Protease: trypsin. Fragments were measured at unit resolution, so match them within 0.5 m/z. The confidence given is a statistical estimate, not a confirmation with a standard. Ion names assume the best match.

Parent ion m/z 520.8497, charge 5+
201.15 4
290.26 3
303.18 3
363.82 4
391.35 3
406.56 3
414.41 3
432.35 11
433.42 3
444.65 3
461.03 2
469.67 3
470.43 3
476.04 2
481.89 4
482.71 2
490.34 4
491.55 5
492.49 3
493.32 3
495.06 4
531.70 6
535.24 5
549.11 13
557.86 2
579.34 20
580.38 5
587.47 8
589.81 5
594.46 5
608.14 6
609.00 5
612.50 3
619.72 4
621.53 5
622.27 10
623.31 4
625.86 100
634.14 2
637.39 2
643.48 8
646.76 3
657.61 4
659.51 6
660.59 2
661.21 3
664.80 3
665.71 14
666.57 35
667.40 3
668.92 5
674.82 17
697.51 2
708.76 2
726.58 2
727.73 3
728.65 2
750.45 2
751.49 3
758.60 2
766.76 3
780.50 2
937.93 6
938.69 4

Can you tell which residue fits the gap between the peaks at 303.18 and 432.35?
A gap of 129.17 fits glutamate (E), residue mass 129.04.

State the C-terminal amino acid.
Lysine (K)

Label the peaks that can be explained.
y3 +VGK at 303.18, y4 +E at 432.35, y5 +F at 579.34, b12²⁺ at 666.57, b15³⁺ +ALE at 549.11, b16³⁺ +D at 587.47, b17³⁺ +D at 625.86, b18³⁺ or y18-H2O³⁺ at 674.82, y4+i at 433.42, y5+i at 580.38

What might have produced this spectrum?
GTQHHVTMPARDALEDDFFEVGK
ID confidence: confident, 99%
Not ruled out: none close

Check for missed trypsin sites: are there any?
The peptide has 1, after R11.

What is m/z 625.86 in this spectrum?
m/z 625.86 is identified as b17³⁺, representing the first 17 residues (GTQHHVTMPARDALEDD), charge 3+.